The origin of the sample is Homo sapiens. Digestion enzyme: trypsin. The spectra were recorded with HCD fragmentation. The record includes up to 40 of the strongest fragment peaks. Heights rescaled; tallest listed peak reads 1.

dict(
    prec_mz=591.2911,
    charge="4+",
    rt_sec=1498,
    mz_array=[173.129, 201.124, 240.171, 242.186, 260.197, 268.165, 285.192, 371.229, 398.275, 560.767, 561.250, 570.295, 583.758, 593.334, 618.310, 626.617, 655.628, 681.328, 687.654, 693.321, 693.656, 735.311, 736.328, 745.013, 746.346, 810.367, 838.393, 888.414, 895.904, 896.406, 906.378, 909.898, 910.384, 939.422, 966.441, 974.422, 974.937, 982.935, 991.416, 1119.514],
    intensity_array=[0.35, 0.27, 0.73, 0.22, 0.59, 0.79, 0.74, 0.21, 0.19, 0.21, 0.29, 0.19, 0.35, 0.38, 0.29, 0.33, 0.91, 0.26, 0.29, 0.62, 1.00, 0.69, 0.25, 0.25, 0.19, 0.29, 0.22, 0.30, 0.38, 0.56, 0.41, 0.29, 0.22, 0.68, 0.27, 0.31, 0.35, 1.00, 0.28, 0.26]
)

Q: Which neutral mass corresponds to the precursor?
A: 2361.135 Da, found by subtracting 1.00728 from the m/z and multiplying the difference by 4.

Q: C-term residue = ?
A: Lysine, written K.

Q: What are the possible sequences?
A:
* (+43.01)-LKLSSGNEENKKEEDNDEIK: 99%

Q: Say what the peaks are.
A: 260.197 = y2, 618.310 = y5, 991.416 = y8, 1119.514 = y9, 681.328 = y11^2, 810.367 = y13^2, 895.904 = y15^2, 939.422 = y16^2, 626.617 = y16^3, 982.935 = y17^2, 655.628 = y17^3, 693.321 = y18^3, 285.192 = b2, 398.275 = b3, 242.186 = y2-18, 371.229 = y3-18, 974.422 = y17-17^2, 268.165 = b2-17, 173.129 = int(LS-28), 201.124 = int(LS), 693.656 = y18^3 iso1, 896.406 = y15^2 iso1

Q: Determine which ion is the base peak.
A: m/z 982.935 is y17^2: the last 17 residues (SSGNEENKKEEDNDEIK), charge 2+.

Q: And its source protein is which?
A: Cysteine and histidine-rich domain-containing protein 1 (CHORDC1, Q9UHD1), residues 133 to 152.